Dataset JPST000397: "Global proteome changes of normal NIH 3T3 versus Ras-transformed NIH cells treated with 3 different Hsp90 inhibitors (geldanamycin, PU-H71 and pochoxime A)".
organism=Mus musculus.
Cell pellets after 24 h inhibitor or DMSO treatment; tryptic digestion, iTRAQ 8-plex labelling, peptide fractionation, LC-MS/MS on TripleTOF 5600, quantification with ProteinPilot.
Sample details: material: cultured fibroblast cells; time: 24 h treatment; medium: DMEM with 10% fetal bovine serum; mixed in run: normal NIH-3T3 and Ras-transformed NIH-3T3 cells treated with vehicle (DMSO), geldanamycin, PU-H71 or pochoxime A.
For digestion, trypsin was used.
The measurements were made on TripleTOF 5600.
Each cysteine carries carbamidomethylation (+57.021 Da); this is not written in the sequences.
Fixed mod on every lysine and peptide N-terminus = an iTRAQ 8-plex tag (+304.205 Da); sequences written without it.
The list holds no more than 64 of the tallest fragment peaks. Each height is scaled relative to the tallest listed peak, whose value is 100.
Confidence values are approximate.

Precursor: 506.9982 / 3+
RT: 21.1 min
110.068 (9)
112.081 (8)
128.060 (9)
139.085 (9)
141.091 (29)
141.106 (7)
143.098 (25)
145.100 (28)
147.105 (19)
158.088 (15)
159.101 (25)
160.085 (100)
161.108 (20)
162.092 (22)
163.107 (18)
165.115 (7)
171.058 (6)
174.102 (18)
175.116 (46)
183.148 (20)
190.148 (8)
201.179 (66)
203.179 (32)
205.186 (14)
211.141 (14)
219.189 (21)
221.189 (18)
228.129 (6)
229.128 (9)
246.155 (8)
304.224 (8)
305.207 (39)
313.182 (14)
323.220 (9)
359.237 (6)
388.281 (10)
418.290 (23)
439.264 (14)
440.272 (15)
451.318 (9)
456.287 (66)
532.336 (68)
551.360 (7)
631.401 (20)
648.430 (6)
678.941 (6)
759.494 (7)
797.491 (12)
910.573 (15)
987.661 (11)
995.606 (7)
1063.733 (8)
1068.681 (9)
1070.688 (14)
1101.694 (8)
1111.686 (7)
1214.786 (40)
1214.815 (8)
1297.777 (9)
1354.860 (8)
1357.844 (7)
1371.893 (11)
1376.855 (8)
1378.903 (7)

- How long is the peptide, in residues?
  8 amino acid residues.

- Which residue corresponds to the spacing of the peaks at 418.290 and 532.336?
  The residue matching the gap of 114.046 is asparagine (N), residue mass 114.043.

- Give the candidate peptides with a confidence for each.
  LNVKPLAR, secure

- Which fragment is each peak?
  y1-NH3+ 158.088; y1+ 175.116; y2-NH3+ 229.128; y2+ 246.155; y3+ 359.237; b1+ 418.290; y4-NH3+ 439.264; y4+ 456.287; b2+ 532.336; y7++ 551.360; b3+ 631.401; y6+ 987.661; y7+ 1101.694

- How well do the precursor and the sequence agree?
  The calculated m/z is 507.0028, so the error is -9.2 ppm.

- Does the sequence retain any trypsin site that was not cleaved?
  No missed cleavages.